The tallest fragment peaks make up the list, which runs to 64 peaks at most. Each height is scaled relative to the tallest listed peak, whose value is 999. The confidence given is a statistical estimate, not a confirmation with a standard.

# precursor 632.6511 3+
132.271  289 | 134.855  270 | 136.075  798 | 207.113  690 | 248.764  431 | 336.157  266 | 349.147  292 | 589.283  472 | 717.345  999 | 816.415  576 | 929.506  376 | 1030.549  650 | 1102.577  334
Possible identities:
1. AYTTFNPATLVQNWNR: 0.90
PTMs: none; Monoisotopic mass: 1894.9326 Da; Error: -0.6 ppm; Intensity explained: 75%; Observed mass: 1894.931 Da
What each peak is: imm(Y) = 136.075, a2 = 207.113, b3 = 336.157, y4 = 589.283, y5 = 717.345, y6 = 816.415, y7 = 929.506, y8 = 1030.549

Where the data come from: The sample under study is from Flavobacterium johnsoniae. The study asks which PorP/SprF-like shuttle proteins recognize Type B C-terminal domains (CTDs) of type IX secretion substrates in Flavobacterium johnsoniae. Strains producing sfGFP fused to various CTDs, or periplasmic sfGFP as a control, were cross-linked and anti-GFP pull-downs were analysed by label-free quantitative proteomics, with three biological replicates each injected three times. Sample details: strain: CJ1827 (streptomycin-resistant derivative of ATCC 17061); material: cell lysate; medium: Casitone Yeast Extract (CYE); extract: anti-GFP co-immunoprecipitation after DSSO cross-linking. enzyme=trypsin. Instrument of acquisition: Q Exactive Plus. Fragment m/z values are singly charged equivalents where a charge could be assigned, and as recorded otherwise.